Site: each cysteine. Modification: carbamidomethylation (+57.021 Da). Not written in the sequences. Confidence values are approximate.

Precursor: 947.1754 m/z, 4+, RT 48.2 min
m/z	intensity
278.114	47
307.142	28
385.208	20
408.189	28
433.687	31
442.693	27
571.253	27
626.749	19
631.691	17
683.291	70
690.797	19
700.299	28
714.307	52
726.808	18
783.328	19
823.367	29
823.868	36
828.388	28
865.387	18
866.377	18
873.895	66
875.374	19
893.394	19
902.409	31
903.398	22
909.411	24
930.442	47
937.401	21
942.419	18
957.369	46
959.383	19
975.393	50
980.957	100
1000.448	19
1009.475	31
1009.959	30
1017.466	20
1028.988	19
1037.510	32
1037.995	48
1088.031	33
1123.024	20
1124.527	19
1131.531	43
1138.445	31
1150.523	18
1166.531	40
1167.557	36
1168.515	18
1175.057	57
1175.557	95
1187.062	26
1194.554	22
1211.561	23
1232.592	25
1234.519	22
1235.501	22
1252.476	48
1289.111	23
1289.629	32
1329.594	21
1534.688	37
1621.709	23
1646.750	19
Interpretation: unassigned

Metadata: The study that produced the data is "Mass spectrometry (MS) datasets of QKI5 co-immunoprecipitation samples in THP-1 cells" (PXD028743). Taxon: Homo sapiens. Digested with trypsin. Tandem mass spectra were obtained on Q Exactive by means of HCD fragmentation.